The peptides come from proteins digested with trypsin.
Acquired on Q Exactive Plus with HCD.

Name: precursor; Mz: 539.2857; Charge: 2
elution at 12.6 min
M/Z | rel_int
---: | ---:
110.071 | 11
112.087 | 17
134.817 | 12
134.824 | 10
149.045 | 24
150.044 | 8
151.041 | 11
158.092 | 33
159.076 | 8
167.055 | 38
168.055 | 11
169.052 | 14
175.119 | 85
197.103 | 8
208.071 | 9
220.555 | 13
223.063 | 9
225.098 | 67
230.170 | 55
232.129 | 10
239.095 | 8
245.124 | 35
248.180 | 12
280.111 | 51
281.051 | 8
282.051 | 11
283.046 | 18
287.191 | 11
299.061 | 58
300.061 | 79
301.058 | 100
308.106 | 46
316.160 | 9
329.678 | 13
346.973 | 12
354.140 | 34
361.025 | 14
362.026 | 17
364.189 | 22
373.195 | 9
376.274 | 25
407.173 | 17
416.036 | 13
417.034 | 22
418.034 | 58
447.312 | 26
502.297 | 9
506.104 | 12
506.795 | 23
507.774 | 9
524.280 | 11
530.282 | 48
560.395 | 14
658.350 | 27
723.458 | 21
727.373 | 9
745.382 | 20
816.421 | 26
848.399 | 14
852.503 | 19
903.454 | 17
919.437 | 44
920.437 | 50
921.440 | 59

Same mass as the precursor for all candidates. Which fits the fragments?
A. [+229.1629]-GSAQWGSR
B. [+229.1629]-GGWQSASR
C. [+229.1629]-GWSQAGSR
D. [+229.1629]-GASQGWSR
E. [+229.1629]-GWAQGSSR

Best fit: B
Totals of matched b and y ions: 4 for A, 6 for B, 4 for C, 4 for D and 4 for E.

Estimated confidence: 0.99
Fragment ions: y(1) (175.119), b(1) (287.191), b(4) (658.350), b(5) (745.382), b(6) (816.421), b(7) (903.454), y(1)-NH3 (158.092), y(2)-NH3 (245.124), y(3)-NH3 (316.160), b(5)-H2O (727.373), a(3) (502.297), imm(R-NH3) (112.087), tag ion (230.170)